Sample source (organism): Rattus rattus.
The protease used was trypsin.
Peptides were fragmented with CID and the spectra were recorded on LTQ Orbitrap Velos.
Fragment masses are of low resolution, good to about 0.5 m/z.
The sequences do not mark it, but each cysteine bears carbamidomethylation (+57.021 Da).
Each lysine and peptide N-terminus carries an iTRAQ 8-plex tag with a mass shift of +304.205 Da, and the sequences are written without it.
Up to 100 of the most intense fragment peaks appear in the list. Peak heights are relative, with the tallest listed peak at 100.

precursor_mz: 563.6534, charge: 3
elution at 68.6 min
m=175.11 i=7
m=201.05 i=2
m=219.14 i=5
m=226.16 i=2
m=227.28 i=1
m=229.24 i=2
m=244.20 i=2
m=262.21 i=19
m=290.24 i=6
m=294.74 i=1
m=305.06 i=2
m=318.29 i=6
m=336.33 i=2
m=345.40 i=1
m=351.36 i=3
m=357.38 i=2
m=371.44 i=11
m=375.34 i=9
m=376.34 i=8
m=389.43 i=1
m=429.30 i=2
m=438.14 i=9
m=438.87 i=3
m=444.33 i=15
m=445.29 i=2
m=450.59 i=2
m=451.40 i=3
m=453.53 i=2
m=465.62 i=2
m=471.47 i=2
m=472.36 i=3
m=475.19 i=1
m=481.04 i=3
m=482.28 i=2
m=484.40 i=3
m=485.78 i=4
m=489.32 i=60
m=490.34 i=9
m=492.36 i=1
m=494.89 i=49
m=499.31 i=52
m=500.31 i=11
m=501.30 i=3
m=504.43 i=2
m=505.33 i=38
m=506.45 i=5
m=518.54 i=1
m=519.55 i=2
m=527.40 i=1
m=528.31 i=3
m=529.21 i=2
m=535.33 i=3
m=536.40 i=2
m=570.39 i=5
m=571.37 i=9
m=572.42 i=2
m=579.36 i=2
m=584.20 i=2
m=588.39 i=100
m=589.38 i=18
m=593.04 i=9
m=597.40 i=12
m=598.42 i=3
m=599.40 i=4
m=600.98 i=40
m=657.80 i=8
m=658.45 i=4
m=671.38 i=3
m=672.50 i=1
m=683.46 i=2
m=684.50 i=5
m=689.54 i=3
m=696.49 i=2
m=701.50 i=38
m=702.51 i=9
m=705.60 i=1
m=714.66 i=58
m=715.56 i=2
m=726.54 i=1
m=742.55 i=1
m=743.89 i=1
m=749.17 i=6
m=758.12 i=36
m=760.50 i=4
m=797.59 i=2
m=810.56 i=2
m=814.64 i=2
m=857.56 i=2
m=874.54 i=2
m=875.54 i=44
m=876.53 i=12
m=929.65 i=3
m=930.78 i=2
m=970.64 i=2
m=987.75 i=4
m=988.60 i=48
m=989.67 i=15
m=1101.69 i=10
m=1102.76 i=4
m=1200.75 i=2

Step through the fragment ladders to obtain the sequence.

Precursor neutral mass is 1687.938 Da (m/z 563.6534, charge state 3+).

Series: y; read from: C-terminus; start: water plus a proton (19.018):
y1 175.11: +156.09 = R
y2 262.21: +87.10 = S
y3 375.34: +113.13 = L/I
y4 489.32: +113.98 = N
y5 588.39: +99.07 = V
y6 701.50: +113.11 = L/I
y7 814.64: +113.14 = L/I
y8 929.65: +115.01 = D
What remains between the final y ion and the whole peptide (MH+)? 759.30 = unidentified residues

The b-ion series, read from the N-terminus, with a start of 1.007 (one proton):
b2 505.33: +504.32 = a gap (could be A + E, or L/I + S, or T + V, after taking off the terminal +304.21, in either order)
b4 689.54: +184.21 = a gap (could be A + L/I, or P + S, in either order)
b5 760.50: +70.96 = A
b6 875.54: +115.04 = D
b7 988.60: +113.06 = L/I
b8 1101.69: +113.09 = L/I
b9 1200.75: +99.06 = V

From these steps alone: {504.32}{184.21}ADLLVNLSR. Leu and Ile weigh the same, so both are written L.

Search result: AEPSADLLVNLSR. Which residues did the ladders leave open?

(itraq8)-AE weighs 504.285, for the gap of 504.32.
PS weighs 184.085, for the gap of 184.21.
Peptide mass: 1687.941 Da (calculated).

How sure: very high
Matched peaks:
y1 175.11
y2 262.21
y6^2+ 351.36
y3 375.34
b6^2+ 438.14
y4-NH3 472.36
b7-H2O^2+ 485.78
y4 489.32
y4 isotope 490.34
b7^2+ 494.89
b2 505.33
b2 isotope 506.45
y5-H2O 570.39
y5-NH3 571.37
y5-NH3 isotope 572.42
y5 588.39
y5 isotope 589.38
y11^2+ 593.04
b9^2+ 600.98
b4-H2O 671.38
b4-H2O isotope 672.50
y6-H2O 683.46
y6-NH3 684.50
b4 689.54
y6 701.50
y6 isotope 702.51
b11^2+ 714.66
b12^2+ 758.12
b5 760.50
y7 814.64
b6-H2O 857.56
b6 875.54
b6 isotope 876.53
y8 929.65
y8 isotope 930.78
b7 988.60
b7 isotope 989.67
b8 1101.69
b8 isotope 1102.76
b9 1200.75